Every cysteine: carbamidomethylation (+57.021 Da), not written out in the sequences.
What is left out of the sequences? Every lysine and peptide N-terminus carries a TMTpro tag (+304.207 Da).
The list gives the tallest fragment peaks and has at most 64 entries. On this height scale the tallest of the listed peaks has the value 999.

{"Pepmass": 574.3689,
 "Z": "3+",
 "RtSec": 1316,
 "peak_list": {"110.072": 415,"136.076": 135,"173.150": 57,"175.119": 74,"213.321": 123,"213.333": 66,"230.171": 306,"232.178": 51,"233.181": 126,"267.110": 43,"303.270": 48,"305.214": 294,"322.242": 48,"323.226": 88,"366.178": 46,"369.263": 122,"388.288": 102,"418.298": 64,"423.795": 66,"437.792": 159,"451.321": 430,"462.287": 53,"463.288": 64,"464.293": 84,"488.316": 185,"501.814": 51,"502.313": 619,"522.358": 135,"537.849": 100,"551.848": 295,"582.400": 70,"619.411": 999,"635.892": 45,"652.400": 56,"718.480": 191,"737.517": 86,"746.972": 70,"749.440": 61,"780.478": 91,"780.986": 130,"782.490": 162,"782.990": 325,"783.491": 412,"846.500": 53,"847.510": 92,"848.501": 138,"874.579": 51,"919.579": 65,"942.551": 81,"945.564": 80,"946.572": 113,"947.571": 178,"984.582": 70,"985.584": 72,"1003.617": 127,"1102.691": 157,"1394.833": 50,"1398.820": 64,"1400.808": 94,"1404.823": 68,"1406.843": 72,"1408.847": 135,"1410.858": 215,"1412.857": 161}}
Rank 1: KHEVPAK
Reliability: confident
Modified residues: only the fixed ones; Formula: C60[13C]21H136N14[15N]6O19; Calculated mass: 1720.0817 Da; Mass error: +1.8 ppm; Intensity explained: 47%; Bond coverage: 6 of 6; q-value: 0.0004; Source protein: Prosaposin (PSAP, P07602); Location: 304-310; Taxon: Homo sapiens; Observed mass: 1720.085 Da
Marked peaks: y1 = 451.321, y2 = 522.358, y3 = 619.411, y4 = 718.480, y6 = 984.582, b1 = 737.517, b1++ = 369.263, b2 = 874.579, b2++ = 437.792, b3 = 1003.617, b3++ = 502.313, b4 = 1102.691, b4++ = 551.848, b6++ = 635.892, internal HE = 267.110, internal HEV = 366.178, imm(H) = 110.072, whole tag = 305.214, y6 13C = 985.584

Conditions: This one is from Homo sapiens. Conditions of this sample: material: cells; health: childhood B cell precursor acute lymphoblastic leukemia; extract: soluble protein after heat treatment; fraction: 55. Enzyme used for proteolysis: trypsin. For these measurements the instrument was Q Exactive HF and fragmentation was done by HCD.